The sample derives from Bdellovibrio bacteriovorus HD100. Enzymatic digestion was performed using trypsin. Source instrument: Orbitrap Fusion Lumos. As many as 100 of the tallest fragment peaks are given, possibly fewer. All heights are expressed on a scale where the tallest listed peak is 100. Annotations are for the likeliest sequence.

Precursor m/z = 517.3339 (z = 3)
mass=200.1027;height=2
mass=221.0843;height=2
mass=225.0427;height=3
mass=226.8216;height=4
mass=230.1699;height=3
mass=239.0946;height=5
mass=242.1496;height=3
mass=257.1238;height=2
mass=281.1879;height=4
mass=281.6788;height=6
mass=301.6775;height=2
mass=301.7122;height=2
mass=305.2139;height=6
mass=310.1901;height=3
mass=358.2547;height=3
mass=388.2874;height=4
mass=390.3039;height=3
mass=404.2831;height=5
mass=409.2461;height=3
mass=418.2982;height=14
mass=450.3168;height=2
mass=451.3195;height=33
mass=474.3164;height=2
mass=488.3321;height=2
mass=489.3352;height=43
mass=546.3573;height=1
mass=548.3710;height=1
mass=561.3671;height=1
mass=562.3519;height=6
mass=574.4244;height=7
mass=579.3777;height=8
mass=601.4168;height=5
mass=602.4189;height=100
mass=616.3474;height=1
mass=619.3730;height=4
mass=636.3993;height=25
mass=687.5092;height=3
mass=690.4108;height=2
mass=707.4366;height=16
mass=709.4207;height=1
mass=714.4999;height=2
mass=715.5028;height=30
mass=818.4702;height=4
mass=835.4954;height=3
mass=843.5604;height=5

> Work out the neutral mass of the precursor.
From (m/z − 1.00728) × 3 we get 1548.980 Da.

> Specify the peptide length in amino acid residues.
Number of residues: 9.

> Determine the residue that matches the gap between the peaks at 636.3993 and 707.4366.
The separation is 71.0373, consistent with alanine (A) at residue mass 71.0371.

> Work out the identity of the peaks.
y1 (451.3195) | y2 (579.3777) | y3 (636.3993) | y4 (707.4366) | y5 (835.4954) | b1 (418.2982) | b2 (489.3352) | b3 (602.4189) | b4 (715.5028) | b5 (843.5604) | y2-H2O (561.3671) | y2-NH3 (562.3519) | y2-NH3 2+ (281.6788) | y3-NH3 (619.3730) | y3-NH3 2+ (310.1901) | y4-NH3 (690.4108) | y5-NH3 (818.4702) | a1 (390.3039) | a3 (574.4244) | a4 (687.5092) | internal-QA (200.1027) | internal-IQ (242.1496) | internal-QAG (257.1238) | intact tag (305.2139)

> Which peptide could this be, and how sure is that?
(tmtpro)-LALIQAGQK(tmtpro)
ID confidence: confident

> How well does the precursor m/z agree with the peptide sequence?
The mass error is -3.2 ppm, as the calculated m/z is 517.3356.